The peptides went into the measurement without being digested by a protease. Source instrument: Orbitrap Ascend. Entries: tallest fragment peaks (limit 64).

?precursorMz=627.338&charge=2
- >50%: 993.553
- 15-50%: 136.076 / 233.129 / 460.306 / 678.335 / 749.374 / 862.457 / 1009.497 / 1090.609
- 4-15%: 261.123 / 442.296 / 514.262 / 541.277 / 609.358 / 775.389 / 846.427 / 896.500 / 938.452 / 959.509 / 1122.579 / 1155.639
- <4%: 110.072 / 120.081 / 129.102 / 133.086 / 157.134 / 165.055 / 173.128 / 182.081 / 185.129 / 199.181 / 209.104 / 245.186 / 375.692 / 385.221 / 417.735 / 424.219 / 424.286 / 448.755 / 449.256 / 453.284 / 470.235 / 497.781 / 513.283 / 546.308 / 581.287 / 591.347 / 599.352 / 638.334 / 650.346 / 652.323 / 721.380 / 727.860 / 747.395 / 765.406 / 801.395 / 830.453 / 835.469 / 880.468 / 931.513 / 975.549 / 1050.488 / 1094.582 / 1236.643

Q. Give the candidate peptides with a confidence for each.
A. YPPPQFAHALL (0.99)

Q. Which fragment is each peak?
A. immonium H = 110.072, immonium F = 120.081, immonium Y = 136.076, int AL-CO = 157.134, int AL = 185.129, int AH = 209.104, a2 = 233.129, y2 = 245.186, b2 = 261.123, y8++ = 448.755, y4 = 453.284, int PPQFA = 541.277, int PQFAH = 581.287, int PPPQFA = 638.334, int PQFAHA = 652.323, int PPQFAH = 678.335, b7 = 801.395, y8 = 896.500, b8 = 938.452, y9 = 993.553, b9 = 1009.497, y10 = 1090.609, a10 = 1094.582, b10 = 1122.579

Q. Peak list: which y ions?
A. y2, y4, y8, y9 and y10.

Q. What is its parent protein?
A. Ankyrin repeat domain-containing protein 17 (ANKRD17, O75179), residues 1885 to 1895.

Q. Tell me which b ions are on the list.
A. b2, b7, b8, b9 and b10.